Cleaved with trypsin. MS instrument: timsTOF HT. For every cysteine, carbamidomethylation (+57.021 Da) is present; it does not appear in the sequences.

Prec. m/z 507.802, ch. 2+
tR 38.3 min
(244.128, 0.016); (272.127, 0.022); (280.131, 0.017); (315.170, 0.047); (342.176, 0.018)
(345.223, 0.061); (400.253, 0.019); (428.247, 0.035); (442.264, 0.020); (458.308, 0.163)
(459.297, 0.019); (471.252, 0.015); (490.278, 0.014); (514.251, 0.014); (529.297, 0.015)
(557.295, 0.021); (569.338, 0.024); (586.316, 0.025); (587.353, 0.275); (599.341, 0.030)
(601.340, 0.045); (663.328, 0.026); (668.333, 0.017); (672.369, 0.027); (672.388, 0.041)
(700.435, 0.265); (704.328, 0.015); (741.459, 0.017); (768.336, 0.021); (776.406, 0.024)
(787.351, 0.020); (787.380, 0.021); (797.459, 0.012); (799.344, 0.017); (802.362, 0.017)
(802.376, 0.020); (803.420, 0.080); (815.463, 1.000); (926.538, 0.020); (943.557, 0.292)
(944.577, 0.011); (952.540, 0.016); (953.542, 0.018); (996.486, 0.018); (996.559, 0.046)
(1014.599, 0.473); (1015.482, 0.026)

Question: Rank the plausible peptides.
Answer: AKDLEIVAR
Chance of being right: 99%

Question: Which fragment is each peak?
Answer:
  244.128 int. KD
  315.170 b3
  345.223 y3
  400.253 a4
  428.247 b4
  458.308 y4
  529.297 a5
  557.295 b5
  569.338 y5-H2O
  587.353 y5
  700.435 y6
  797.459 y7-H2O
  815.463 y7
  926.538 y8-NH3
  943.557 y8
  1014.599 parent